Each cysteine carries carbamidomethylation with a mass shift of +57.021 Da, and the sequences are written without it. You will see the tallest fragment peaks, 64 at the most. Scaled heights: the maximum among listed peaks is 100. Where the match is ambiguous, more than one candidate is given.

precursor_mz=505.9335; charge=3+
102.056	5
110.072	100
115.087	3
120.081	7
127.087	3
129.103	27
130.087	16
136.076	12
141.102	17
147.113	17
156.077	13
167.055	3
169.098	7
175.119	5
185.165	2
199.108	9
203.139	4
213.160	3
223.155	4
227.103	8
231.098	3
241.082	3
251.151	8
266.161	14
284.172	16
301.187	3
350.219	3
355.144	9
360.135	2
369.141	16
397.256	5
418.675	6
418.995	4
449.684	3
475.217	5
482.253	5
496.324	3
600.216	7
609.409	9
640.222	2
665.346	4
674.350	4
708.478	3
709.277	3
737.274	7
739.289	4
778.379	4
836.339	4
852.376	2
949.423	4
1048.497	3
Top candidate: APEEEDHVLVLHK [99%]
Modified residues: none; Chemical formula: C67H106N18O22; Calculated mass: 1514.7729 Da; Precursor error: +3.8 ppm; Bond coverage: 8 of 12; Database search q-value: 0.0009; Protein: Protein disulfide-isomerase (P4HB, F7B821); Taxon: Equus caballus; Specificity: one end was not made by the enzyme; Residues whose order the peaks leave open: E3-H7
Annotation:
102.056	5 = imm. E
110.072	100 = imm. H
115.087	3 = ?
120.081	7 = ?
127.087	3 = ?
129.103	27 = y1-H2O
130.087	16 = y1-NH3
136.076	12 = ?
141.102	17 = a2
147.113	17 = y1
156.077	13 = ?
167.055	3 = ?
169.098	7 = b2
175.119	5 = ?
185.165	2 = internal VL-CO
199.108	9 = internal PE-CO
203.139	4 = ?
213.160	3 = internal VL
223.155	4 = internal LH-CO
227.103	8 = internal PE
231.098	3 = ?
241.082	3 = ?
251.151	8 = internal LH
266.161	14 = y2-H2O
284.172	16 = y2
301.187	3 = ?
350.219	3 = internal HVL
355.144	9 = ?
360.135	2 = ?
369.141	16 = ?
397.256	5 = y3
418.675	6 = ?
418.995	4 = ?
449.684	3 = ?
475.217	5 = ?
482.253	5 = y12+++
496.324	3 = y4
600.216	7 = internal PEEED
609.409	9 = y5
640.222	2 = ?
665.346	4 = y11-H2O++
674.350	4 = y11++
708.478	3 = y6
709.277	3 = ?
737.274	7 = internal PEEEDH
739.289	4 = ?
778.379	4 = ?
836.339	4 = ?
852.376	2 = ?
949.423	4 = ?
1048.497	3 = ?

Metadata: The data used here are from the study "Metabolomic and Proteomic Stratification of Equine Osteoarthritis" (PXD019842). The sample originates from Equus caballus. Synovial fluid treated with hyaluronidase and filtered; native or ProteoMiner-depleted; trypsin (plus Lys-C for depleted) digestion; nanoLC Q Exactive, 60, 90 or 120 min gradients. Sample conditions: material: synovial fluid; extract: ProteoMiner depleted. Digestion: trypsin. Source instrument: Q Exactive.